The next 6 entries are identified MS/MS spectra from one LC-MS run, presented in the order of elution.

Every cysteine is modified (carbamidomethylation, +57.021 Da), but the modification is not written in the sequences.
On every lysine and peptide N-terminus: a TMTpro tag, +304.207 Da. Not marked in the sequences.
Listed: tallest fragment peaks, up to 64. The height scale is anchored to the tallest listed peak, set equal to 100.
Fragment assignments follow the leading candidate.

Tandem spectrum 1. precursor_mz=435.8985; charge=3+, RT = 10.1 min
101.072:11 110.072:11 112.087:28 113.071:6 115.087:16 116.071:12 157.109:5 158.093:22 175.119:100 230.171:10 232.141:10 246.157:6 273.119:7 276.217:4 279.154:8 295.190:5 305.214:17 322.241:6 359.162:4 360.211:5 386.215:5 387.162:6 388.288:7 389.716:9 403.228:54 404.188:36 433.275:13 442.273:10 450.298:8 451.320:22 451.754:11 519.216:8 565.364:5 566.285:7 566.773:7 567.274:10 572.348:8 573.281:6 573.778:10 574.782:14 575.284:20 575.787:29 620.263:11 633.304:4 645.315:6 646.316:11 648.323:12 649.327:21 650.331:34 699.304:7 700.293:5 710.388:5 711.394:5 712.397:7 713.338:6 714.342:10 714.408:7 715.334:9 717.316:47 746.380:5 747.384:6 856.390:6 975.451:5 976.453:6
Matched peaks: imm. Q at 101.072; imm. R-17 at 112.087; y1-18 at 157.109; y1-17 at 158.093; y1 at 175.119; y2-17 at 273.119; b2^2 at 295.190; tag ion at 305.214; y6^2 at 359.162; y3-17 at 387.162; y3 at 404.188; b1 at 433.275; b5^2 at 451.754; y4 at 519.216; b7^2 at 566.285; b2-17 at 572.348; y5 at 620.263; y6-18 at 699.304; y6-17 at 700.293; y6 at 717.316; y7-17 at 856.390
Interpretation: QRPTDNDR
Posterior probability: 99%
Calculated mass: 1304.6758 Da
Share of listed intensity explained: 44%
Neutral mass: 1304.674 Da

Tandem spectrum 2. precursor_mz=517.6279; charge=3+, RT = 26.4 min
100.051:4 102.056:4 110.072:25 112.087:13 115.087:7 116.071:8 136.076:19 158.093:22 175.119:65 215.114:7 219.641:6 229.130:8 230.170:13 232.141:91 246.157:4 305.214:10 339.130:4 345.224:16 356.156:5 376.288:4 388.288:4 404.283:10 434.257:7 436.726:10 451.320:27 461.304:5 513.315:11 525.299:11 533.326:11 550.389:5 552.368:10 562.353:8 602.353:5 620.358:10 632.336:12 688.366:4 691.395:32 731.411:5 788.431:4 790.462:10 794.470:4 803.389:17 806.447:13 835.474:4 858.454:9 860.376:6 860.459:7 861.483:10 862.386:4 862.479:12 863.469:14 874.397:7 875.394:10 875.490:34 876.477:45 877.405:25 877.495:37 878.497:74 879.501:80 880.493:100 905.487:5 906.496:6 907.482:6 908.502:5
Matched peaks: imm. E at 102.056; imm. H at 110.072; tag ion at 305.214; b1 at 434.257; b5^2 at 436.726; y1 at 451.320; b2 at 533.326; y2 at 550.389; b3-18 at 602.353; b3 at 620.358
Interpretation: EVSHDEVK
Posterior probability: 90%
Calculated mass: 1549.8597 Da
Share of listed intensity explained: 11%
Neutral mass: 1549.862 Da
Probably mixed in: VGTEVAR, 2+, precursor 518.31. Ions: y1 at 175.119; y2 at 246.157; y3 at 345.224; b2 at 461.304; b3 at 562.353; y6 at 632.336; b4 at 691.395; b5 at 790.462

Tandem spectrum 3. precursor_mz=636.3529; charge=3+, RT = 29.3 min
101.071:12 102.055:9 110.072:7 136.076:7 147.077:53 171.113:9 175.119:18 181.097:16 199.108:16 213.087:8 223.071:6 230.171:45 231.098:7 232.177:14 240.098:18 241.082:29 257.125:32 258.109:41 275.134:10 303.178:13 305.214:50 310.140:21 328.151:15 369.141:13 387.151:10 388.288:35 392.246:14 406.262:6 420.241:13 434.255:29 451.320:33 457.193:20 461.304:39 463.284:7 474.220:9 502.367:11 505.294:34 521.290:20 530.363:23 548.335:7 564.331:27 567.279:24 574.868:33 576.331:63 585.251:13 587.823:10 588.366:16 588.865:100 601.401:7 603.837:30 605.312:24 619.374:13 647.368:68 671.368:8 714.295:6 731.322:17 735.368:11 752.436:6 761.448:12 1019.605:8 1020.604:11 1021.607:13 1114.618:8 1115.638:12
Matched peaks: imm. Q at 101.071; imm. E at 102.055; y1 at 147.077; y2-18 at 257.125; y2-17 at 258.109; y2 at 275.134; tag ion at 305.214; PTE-18 internal at 310.140; PTE internal at 328.151; y3-17 at 387.151; a1 at 406.262; b1 at 434.255; PTEE internal at 457.193; b2 at 505.294; a3 at 548.335; b3 at 576.331; PTEEQ internal at 585.251; b6^2 at 588.865; APK internal at 601.401; a4 at 619.374; b4 at 647.368; y6-17 at 714.295; y6 at 731.322; b9^2 at 752.436
Interpretation: EAAAPKPTEEQQ
Posterior probability: 99%
Calculated mass: 1906.0293 Da
Share of listed intensity explained: 49%
Neutral mass: 1906.037 Da

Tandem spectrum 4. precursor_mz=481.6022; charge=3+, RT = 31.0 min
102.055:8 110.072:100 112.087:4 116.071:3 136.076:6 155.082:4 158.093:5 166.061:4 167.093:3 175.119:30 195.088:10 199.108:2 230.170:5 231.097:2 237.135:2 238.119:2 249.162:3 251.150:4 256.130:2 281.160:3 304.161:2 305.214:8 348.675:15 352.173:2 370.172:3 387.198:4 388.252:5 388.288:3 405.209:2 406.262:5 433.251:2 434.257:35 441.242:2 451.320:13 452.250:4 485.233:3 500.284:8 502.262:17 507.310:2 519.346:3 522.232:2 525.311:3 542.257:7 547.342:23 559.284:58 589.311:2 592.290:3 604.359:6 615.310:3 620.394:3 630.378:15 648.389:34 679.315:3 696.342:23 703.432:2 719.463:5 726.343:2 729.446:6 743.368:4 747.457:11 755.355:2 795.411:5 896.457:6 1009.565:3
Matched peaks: imm. E at 102.055; imm. H at 110.072; imm. R-17 at 112.087; GP internal at 155.082; y1-17 at 158.093; HG-28 internal at 167.093; y1 at 175.119; HG internal at 195.088; PT internal at 199.108; TE internal at 231.097; VH internal at 237.135; GPT-18 internal at 238.119; GPT internal at 256.130; y2 at 304.161; tag ion at 305.214; y6^2 at 348.675; y3-18 at 387.198; y3 at 405.209; a1 at 406.262; b1 at 434.257; y4-17 at 485.233; y4 at 502.262; a2 at 519.346; y5-17 at 542.257; b2 at 547.342; y5 at 559.284; a3 at 620.394; b3-18 at 630.378; b3 at 648.389; y6-17 at 679.315; y6 at 696.342; a4 at 719.463; b4-18 at 729.446; b4 at 747.457; y7 at 795.411; y8 at 896.457
Interpretation: EITVHGPTER
Posterior probability: 99%
Calculated mass: 1441.7850 Da
Share of listed intensity explained: 82%
Neutral mass: 1441.785 Da

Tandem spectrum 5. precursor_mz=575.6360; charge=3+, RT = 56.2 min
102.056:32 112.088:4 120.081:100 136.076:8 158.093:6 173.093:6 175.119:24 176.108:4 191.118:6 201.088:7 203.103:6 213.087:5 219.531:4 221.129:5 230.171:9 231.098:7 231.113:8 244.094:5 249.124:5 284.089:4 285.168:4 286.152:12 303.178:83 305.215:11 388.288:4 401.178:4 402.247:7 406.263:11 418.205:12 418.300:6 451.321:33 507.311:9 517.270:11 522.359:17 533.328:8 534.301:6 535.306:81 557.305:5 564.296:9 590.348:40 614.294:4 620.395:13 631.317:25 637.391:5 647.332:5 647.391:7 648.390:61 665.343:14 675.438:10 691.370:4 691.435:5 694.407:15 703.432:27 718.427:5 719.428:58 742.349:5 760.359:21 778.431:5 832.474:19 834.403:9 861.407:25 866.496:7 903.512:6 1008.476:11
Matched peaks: imm. R-17 at 112.088; y1-17 at 158.093; y1 at 175.119; tag ion at 305.215; y4 at 402.247; y5 at 517.270; b3 at 564.296; b4-18 at 647.332; b4 at 665.343; b5 at 778.431; y8 at 834.403
Interpretation: GSDTLLDTTDAVGR
Posterior probability: 85%
Calculated mass: 1723.8913 Da
Share of listed intensity explained: 11%
Neutral mass: 1723.886 Da

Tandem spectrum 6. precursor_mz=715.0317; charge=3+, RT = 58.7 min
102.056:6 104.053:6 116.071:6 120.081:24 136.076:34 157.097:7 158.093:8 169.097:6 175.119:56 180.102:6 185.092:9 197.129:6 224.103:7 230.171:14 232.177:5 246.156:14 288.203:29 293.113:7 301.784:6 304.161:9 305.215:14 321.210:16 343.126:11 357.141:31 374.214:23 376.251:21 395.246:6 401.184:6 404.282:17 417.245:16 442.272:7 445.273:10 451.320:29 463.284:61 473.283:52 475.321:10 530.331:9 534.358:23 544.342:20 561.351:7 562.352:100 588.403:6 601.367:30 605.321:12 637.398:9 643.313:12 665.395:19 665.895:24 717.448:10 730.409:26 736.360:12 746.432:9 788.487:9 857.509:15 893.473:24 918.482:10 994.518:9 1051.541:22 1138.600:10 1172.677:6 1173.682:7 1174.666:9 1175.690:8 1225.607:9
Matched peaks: imm. E at 102.056; imm. Y at 136.076; PS-28 internal at 157.097; y1-17 at 158.093; y1 at 175.119; PS internal at 185.092; VP internal at 197.129; y2 at 288.203; YE internal at 293.113; tag ion at 305.215; PSGD internal at 357.141; b1 at 376.251; y3 at 417.245; b2-18 at 445.273; b2 at 463.284; y4 at 530.331; a3 at 534.358; b3-18 at 544.342; b3 at 562.352; y5 at 601.367; y6 at 730.409; b5 at 746.432; y7 at 893.473; b7 at 918.482; y8 at 994.518; y9 at 1051.541; y11 at 1225.607
Interpretation: ASVPSGDSSGTYEAIELR
Posterior probability: 99%
Calculated mass: 2142.0765 Da
Share of listed intensity explained: 57%
Neutral mass: 2142.073 Da

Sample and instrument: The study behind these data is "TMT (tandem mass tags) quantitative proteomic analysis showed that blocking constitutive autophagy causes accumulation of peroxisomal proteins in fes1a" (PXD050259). The material is from Arabidopsis thaliana. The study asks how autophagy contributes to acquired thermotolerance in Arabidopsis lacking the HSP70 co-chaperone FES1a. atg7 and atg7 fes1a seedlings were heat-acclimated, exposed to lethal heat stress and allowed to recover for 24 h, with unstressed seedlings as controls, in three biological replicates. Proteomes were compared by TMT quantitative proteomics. Conditions of this sample: material: seedlings; medium: MS solid medium. Proteolysis: trypsin. These are HCD spectra acquired on Q Exactive HF.